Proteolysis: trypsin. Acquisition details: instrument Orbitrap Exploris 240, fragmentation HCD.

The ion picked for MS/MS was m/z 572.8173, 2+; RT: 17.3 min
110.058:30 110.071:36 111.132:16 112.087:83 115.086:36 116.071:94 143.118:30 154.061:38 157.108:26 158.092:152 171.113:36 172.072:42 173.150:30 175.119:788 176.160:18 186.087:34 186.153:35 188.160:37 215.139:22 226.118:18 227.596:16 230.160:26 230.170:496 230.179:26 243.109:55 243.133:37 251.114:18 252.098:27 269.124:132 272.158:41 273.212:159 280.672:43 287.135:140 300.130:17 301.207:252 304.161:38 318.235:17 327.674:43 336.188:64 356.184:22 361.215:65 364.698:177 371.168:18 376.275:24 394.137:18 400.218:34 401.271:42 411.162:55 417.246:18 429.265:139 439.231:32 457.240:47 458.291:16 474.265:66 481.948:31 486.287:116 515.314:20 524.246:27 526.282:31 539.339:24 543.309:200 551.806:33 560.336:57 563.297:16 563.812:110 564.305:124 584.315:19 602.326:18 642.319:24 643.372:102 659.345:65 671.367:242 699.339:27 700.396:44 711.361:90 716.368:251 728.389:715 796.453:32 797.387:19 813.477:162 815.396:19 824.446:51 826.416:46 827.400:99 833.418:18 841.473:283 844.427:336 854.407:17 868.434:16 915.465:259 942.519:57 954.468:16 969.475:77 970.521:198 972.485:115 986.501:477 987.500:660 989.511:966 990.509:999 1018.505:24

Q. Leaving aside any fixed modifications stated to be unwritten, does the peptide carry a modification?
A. Yes, it has a TMT 6/10/11-plex tag on the N-terminus.

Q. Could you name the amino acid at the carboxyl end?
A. That is arginine (R).

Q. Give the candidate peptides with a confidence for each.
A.
1. [TMT6plex]-AQGGQGLER - 99%

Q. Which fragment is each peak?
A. immonium R-NH3 at 112.087, internal-GL-CO at 143.118, y1-H2O at 157.108, y1-NH3 at 158.092, internal-GL at 171.113, y1 at 175.119, internal-QG at 186.087, internal-LE-CO at 215.139, tag ion at 230.170, internal-QGG at 243.109, internal-LE at 243.133, a1 at 273.212, y2-NH3 at 287.135, internal-GGQG at 300.130, b1 at 301.207, y2 at 304.161, internal-QGGQ at 371.168, y3-NH3 at 400.218, a2 at 401.271, y3 at 417.246, b2 at 429.265, y4-NH3 at 457.240, a3 at 458.291, y4 at 474.265, b3 at 486.287, a4 at 515.314, b4-NH3 at 526.282, b4 at 543.309, precursor-H2O++ at 563.812, precursor-NH3++ at 564.305, y5-H2O at 584.315, y5 at 602.326, y6-NH3 at 642.319, a5 at 643.372, y6 at 659.345, b5 at 671.367, y7-NH3 at 699.339, a6 at 700.396, b6-NH3 at 711.361, y7 at 716.368, b6 at 728.389, a7 at 813.477, b7-NH3 at 824.446, y8-H2O at 826.416, y8-NH3 at 827.400, b7 at 841.473, y8 at 844.427, a8 at 942.519, b8 at 970.521

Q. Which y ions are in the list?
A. y1, y2, y3, y4, y5, y6, y7 and y8.

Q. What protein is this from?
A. Cysteine sulfinic acid decarboxylase (Csad, Q9DBE0), residues 371 to 379.